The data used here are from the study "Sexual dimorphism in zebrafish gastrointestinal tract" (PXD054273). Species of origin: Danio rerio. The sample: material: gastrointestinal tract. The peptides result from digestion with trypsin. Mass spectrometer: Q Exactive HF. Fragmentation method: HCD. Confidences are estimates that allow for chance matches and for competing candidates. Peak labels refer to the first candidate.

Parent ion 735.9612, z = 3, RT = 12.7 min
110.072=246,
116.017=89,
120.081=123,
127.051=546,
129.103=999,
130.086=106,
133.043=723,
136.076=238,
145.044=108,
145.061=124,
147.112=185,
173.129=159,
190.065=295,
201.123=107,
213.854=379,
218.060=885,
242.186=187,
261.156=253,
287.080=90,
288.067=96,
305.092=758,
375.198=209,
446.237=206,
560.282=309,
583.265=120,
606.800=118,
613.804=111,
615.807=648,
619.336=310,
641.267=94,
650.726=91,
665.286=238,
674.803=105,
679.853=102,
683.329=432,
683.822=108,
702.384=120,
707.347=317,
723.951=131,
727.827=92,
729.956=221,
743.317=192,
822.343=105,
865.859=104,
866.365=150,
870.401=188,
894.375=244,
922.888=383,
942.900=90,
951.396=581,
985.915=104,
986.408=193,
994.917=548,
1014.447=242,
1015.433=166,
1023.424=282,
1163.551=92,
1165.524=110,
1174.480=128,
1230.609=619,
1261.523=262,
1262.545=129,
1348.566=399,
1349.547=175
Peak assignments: 110.07 is imm H | 120.08 is imm F | 127.05 is int GS-H2O | 129.10 is y1-H2O | 130.09 is y1-NH3 | 133.04 is a1 | 136.08 is imm Y | 145.06 is int GS | 147.11 is y1 | 190.07 is a2 | 218.06 is b2 | 261.16 is y2 | 287.08 is b3-H2O | 305.09 is b3 | 375.20 is y3 | 446.24 is y4 | 560.28 is y5 | 707.35 is y6 | 729.96 is precursor-H2O^3 | 743.32 is y13^2 | 822.34 is y15^2 | 865.86 is y16^2 | 866.37 is y16^2 iso1 | 870.40 is y7 | 894.38 is y17^2 | 922.89 is y18^2 | 942.90 is y19-NH3^2 | 951.40 is y19^2 | 985.92 is y20-H2O^2 | 986.41 is y20-NH3^2 | 994.92 is y20^2 | 1014.45 is y9 | 1023.42 is y21^2 | 1174.48 is y10 | 1261.52 is y11 | 1348.57 is y12
Peptide matches:
1. C(cam)GSGGGSGTHSSC(cam)GSYFNANNK	99%
Mods: carbamidomethylation on C1 and carbamidomethylation on C13
Elemental formula: C86H128N30O35S2
Monoisotopic mass: 2204.8600 Da
Share of listed intensity explained: 68%
From protein: Alpha-amylase (amy2a, Q6P5J0)
Position in protein: 118-139
Precursor neutral mass: 2204.862 Da
Specificity: one end was not made by the enzyme
Order not shown by the fragments: G8-T9, G14-S15